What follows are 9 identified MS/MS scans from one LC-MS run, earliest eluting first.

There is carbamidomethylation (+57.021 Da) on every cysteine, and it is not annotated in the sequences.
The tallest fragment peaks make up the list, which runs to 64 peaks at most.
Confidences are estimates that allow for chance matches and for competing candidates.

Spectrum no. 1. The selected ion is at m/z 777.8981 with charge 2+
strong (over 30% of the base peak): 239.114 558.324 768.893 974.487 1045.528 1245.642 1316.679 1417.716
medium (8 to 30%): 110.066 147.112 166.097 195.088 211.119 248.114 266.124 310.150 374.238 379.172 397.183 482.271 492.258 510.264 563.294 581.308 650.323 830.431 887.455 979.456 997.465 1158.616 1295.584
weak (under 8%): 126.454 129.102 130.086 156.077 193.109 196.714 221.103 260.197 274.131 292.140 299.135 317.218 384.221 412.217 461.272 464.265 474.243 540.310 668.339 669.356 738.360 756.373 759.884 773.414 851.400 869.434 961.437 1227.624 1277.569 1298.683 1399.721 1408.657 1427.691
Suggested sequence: HTASIASGGSQPSGGIK, 99%
Formula: C64H107N21O24
Matched intensity: 87%
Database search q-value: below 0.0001
Species: Sordaria macrospora
Fragment ions: y1 at 147.11, y2 at 260.20, y3 at 317.22, y4 at 374.24, y5 at 461.27, y6 at 558.32, y8 at 773.41, y9 at 830.43, y10 at 887.46, y11 at 974.49, y12 at 1045.53, y13 at 1158.62, y14 at 1245.64, y15 at 1316.68, y16 at 1417.72, b2 at 239.11, b3 at 310.15, b4 at 397.18, b5 at 510.26, b6 at 581.31, b7 at 668.34, b11 at 997.47, b15 at 1295.58, b16 at 1408.66, y1-18 at 129.10, y1-17 at 130.09, y6-18 at 540.31, y7-17 at 669.36, y10-18 at 869.43, y14-18 at 1227.62, y15-18 at 1298.68, y16-18 at 1399.72, b2-18 at 221.10, b3-18 at 292.14, b4-18 at 379.17, b5-18 at 492.26, b6-18 at 563.29, b7-18 at 650.32, b10-18 at 851.40, b11-18 at 979.46, b15-18 at 1277.57, a2 at 211.12, a5 at 482.27, precursor-18^2 at 768.89, internal PSGG at 299.14, internal PSGGI at 412.22

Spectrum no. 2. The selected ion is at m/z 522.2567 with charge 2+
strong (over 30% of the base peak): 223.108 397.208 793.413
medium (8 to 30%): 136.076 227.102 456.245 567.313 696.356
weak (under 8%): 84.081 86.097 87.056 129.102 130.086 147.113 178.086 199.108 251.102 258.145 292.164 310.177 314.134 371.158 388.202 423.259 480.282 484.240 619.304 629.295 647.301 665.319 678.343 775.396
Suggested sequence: SYPESGLYK, 99%
Formula: C48H70N10O16
Matched intensity: 92%
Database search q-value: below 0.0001
Species: Sordaria macrospora
Fragment ions: y1 at 147.11, y2 at 310.18, y3 at 423.26, y4 at 480.28, y5 at 567.31, y6 at 696.36, y7 at 793.41, y7^2 at 397.21, b2 at 251.10, y1-18 at 129.10, y1-17 at 130.09, y2-18 at 292.16, y6-18 at 678.34, y7-18 at 775.40, y7-18^2 at 388.20, a2 at 223.11, internal PE-28 at 199.11, internal PE at 227.10, internal SGL at 258.15, internal PES at 314.13, internal PESG at 371.16, internal PESGL at 484.24, internal PESGLY at 647.30, K-17 immonium at 84.08, L/I immonium at 86.10, Y immonium at 136.08

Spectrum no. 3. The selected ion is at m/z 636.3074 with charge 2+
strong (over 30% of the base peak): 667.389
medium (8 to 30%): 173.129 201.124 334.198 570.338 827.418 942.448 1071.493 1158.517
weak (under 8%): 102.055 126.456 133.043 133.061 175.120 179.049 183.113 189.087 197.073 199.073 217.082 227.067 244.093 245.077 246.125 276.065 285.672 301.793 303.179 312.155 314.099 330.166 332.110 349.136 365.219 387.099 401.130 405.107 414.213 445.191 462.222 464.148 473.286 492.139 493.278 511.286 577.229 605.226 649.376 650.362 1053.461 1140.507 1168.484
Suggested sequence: ISEDCPPGIQR, 99%
Formula: C52H86N16O19S
Matched intensity: 93%
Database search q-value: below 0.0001
Species: Sordaria macrospora
Fragment ions: y1 at 175.12, y2 at 303.18, y4 at 473.29, y5 at 570.34, y5^2 at 285.67, y6 at 667.39, y6^2 at 334.20, y7 at 827.42, y7^2 at 414.21, y8 at 942.45, y9 at 1071.49, y10 at 1158.52, b2 at 201.12, b3 at 330.17, b4 at 445.19, b5 at 605.23, y6-17 at 650.36, y10-18 at 1140.51, b2-18 at 183.11, b3-18 at 312.16, a2 at 173.13, a5 at 577.23, internal SE-28 at 189.09, internal SE-18 at 199.07, internal SE at 217.08, internal ED-18 at 227.07, internal ED at 245.08, internal DC at 276.07, internal SED-18 at 314.10, internal SED at 332.11, internal PPGI at 365.22, internal EDC-18 at 387.10, internal EDC at 405.11, internal SEDC at 492.14, internal PPGIQ at 493.28, E immonium at 102.06, C(cam) immonium at 133.04

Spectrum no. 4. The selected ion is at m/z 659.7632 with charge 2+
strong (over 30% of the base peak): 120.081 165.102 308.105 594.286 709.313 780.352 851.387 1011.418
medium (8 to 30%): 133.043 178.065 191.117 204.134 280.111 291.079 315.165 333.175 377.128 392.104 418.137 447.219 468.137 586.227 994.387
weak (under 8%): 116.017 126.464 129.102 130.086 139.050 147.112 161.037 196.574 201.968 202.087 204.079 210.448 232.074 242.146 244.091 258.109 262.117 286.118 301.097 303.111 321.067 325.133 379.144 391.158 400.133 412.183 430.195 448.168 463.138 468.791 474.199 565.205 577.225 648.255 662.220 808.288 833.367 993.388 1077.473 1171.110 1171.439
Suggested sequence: FCCAADFNEGK, 99%
Formula: C55H79N15O19S2
Matched intensity: 72%
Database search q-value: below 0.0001
Species: Sordaria macrospora
Fragment ions: y1 at 147.11, y2 at 204.13, y3 at 333.18, y4 at 447.22, y5 at 594.29, y6 at 709.31, y7 at 780.35, y8 at 851.39, y9 at 1011.42, y10 at 1171.44, y10^2 at 586.23, b2 at 308.11, b3 at 468.14, y1-18 at 129.10, y1-17 at 130.09, y3-18 at 315.17, y4-17 at 430.20, y9-17 at 994.39, y10-18^2 at 577.23, a2 at 280.11, internal CA-28 at 204.08, internal CA at 232.07, internal NE at 244.09, internal AAD at 258.11, internal FN at 262.12, internal CAA at 303.11, internal CC at 321.07, internal FNE at 391.16, internal CCA at 392.10, internal CAAD at 418.14, internal CCAA at 463.14, F immonium at 120.08, C(cam) immonium at 133.04

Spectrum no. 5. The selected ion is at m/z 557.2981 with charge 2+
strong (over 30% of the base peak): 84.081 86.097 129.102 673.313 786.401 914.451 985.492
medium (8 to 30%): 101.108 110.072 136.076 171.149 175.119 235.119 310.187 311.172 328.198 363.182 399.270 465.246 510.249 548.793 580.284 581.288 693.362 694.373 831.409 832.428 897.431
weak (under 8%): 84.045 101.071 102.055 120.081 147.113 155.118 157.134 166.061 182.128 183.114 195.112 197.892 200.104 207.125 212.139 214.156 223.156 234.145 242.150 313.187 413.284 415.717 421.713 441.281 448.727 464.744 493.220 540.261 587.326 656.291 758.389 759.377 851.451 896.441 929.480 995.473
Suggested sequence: KAQIYFGMR, 99%
Formula: C51H80N14O12S
Matched intensity: 60%
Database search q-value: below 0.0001
Species: Sordaria macrospora
Fragment ions: y1 at 175.12, y3 at 363.18, y4 at 510.25, y5 at 673.31, y6 at 786.40, y7 at 914.45, y8 at 985.49, b3 at 328.20, b4 at 441.28, y4-17 at 493.22, y5-17 at 656.29, y7-17 at 897.43, b2-18 at 182.13, b2-17 at 183.11, b3-18 at 310.19, b3-17 at 311.17, b4-18^2 at 212.14, a1 at 101.11, a4 at 413.28, internal AQ at 200.10, internal QI-28 at 214.16, internal QI at 242.15, internal AQI at 313.19, Q-17 immonium at 84.05, K-17 immonium at 84.08, L/I immonium at 86.10, Q immonium at 101.07, F immonium at 120.08, Y immonium at 136.08

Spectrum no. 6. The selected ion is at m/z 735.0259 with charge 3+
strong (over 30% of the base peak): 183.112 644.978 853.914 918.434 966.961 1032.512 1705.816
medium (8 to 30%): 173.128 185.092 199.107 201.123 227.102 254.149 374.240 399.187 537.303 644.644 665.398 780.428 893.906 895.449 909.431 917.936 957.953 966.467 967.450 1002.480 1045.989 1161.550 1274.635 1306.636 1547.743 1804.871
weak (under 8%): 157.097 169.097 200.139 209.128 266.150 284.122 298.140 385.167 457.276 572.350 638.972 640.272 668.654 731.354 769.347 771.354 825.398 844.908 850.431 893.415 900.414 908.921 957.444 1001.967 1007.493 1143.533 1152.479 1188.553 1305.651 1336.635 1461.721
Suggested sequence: LSAPEGTSWLEHDDKYGGLK, 99%
Formula: C98H147N25O33
Matched intensity: 50%
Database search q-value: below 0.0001
Species: Sordaria macrospora
Fragment ions: y4 at 374.24, y5 at 537.30, y6 at 665.40, y7 at 780.43, y8 at 895.45, y9 at 1032.51, y10 at 1161.55, y11 at 1274.64, y13 at 1547.74, y15 at 1705.82, y16^2 at 917.94, y17^2 at 966.47, y17^3 at 644.64, y18^2 at 1001.97, b2 at 201.12, y10-18 at 1143.53, y15-17^2 at 844.91, y16-18^2 at 908.92, y16-17^2 at 909.43, y17-18^2 at 957.44, y17-17^2 at 957.95, b2-18 at 183.11, b3-18 at 254.15, a2 at 173.13, internal AP at 169.10, internal PE-28 at 199.11, internal PE at 227.10, internal PEG at 284.12, internal APE at 298.14

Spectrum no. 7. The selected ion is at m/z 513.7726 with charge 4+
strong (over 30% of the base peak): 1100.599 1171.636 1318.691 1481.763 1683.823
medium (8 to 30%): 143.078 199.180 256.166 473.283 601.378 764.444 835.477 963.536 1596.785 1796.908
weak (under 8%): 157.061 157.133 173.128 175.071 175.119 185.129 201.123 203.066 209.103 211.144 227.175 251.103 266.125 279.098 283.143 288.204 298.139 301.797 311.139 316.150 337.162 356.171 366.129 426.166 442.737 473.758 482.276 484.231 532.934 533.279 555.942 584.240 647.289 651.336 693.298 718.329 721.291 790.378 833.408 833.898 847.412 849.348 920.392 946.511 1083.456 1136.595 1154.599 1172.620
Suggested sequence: AALLSDYFAHQAYKGQLR, 99%
Formula: C94H142N26O26
Matched intensity: 91%
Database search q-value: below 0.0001
Species: Sordaria macrospora
Fragment ions: y1 at 175.12, y2 at 288.20, y4 at 473.28, y5 at 601.38, y6 at 764.44, y7 at 835.48, y8 at 963.54, y8^2 at 482.28, y9 at 1100.60, y10 at 1171.64, y11 at 1318.69, y12 at 1481.76, y13 at 1596.79, y13^3 at 532.93, y14 at 1683.82, y15 at 1796.91, b3 at 256.17, y8-17 at 946.51, y8-17^2 at 473.76, y10-17 at 1154.60, y11-17^2 at 651.34, y13-17^2 at 790.38, y14-18^2 at 833.41, y14-17^2 at 833.90, internal AL-28 at 157.13, internal LS-28 at 173.13, internal SD-28 at 175.07, internal AL at 185.13, internal LL-28 at 199.18, internal LS at 201.12, internal SD at 203.07, internal AH at 209.10, internal LL at 227.18, internal DY-28 at 251.10, internal HQ at 266.13, internal DY at 279.10, internal YF-28 at 283.14, internal LSD-18 at 298.14, internal YF at 311.14, internal LSD at 316.15, internal AHQ at 337.16, internal FAH at 356.17, internal SDY at 366.13, internal DYF at 426.17, internal FAHQ at 484.23

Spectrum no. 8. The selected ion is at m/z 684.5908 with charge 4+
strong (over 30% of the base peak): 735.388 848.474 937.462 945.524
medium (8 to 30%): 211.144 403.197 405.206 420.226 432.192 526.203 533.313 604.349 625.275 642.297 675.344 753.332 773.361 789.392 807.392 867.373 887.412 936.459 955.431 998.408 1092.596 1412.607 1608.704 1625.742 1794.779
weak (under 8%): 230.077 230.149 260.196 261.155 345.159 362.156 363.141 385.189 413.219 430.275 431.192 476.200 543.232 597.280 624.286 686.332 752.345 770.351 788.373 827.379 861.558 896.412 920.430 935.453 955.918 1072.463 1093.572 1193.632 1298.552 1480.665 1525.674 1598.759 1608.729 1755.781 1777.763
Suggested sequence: QGGHYVQGGMGKDNITFPIMALCIK, 99%
Formula: C120H191N33O34S3
Matched intensity: 67%
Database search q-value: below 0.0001
Species: Sordaria macrospora
Fragment ions: y2 at 260.20, y3 at 420.23, y4 at 533.31, y5 at 604.35, y6 at 735.39, y7 at 848.47, y8 at 945.52, y9 at 1092.60, y10 at 1193.63, b5 at 543.23, b6 at 642.30, b7 at 770.35, b8 at 827.38, b11 at 1072.46, y3-17 at 403.20, b4-18 at 362.16, b4-17 at 363.14, b5-17 at 526.20, b6-18 at 624.29, b6-17 at 625.28, b7-18 at 752.35, b7-17 at 753.33, b9-17 at 867.37, b10-17 at 998.41, b13-17 at 1298.55, b14-17 at 1412.61, b15-17 at 1525.67, b16-18 at 1625.74, b17-17^2 at 887.41, internal PI at 211.14, internal DN at 230.08, internal ALC at 345.16, internal PIMA at 413.22, internal MGKD at 432.19, internal MALC at 476.20, internal PIMALC at 686.33

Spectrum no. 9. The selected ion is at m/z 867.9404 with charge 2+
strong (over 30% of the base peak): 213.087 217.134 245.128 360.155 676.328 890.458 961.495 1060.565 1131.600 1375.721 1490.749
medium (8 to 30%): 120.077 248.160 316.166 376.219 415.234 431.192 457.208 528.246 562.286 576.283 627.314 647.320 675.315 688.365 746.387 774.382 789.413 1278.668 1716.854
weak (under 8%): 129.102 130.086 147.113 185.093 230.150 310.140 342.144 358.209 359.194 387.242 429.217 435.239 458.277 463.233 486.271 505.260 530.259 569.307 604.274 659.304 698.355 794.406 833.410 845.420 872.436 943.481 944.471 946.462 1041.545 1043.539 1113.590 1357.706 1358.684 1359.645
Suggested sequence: FPDPFAVATINGEQTK, 99%
Formula: C79H119N19O25
Matched intensity: 93%
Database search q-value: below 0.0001
Species: Sordaria macrospora
Fragment ions: y1 at 147.11, y2 at 248.16, y3 at 376.22, y4 at 505.26, y5 at 562.29, y6 at 676.33, y7 at 789.41, y8 at 890.46, y9 at 961.50, y10 at 1060.57, y11 at 1131.60, y12 at 1278.67, y13 at 1375.72, y13^2 at 688.37, y14 at 1490.75, y15^2 at 794.41, b2 at 245.13, b3 at 360.16, b4 at 457.21, b5 at 604.27, b6 at 675.32, b7 at 774.38, b8 at 845.42, b9 at 946.46, y1-18 at 129.10, y1-17 at 130.09, y2-18 at 230.15, y3-18 at 358.21, y3-17 at 359.19, y6-17 at 659.30, y9-18 at 943.48, y9-17 at 944.47, y10-17 at 1043.54, y11-18 at 1113.59, y13-18 at 1357.71, y13-17 at 1358.68, b3-18 at 342.14, b10-18 at 1041.55, a2 at 217.13, a4 at 429.22, a5 at 576.28, a6 at 647.32, a7 at 746.39, internal PD-28 at 185.09, internal PD at 213.09, internal PDP at 310.14, internal PFA at 316.17, internal PFAV at 415.23, internal DPFA at 431.19, internal PFAVA at 486.27, internal PDPFA at 528.25, internal PDPFAV at 627.31

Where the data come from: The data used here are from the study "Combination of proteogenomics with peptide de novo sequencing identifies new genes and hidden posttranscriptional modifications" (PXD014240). The material is from Sordaria macrospora. Peptides were generated by digestion with trypsin.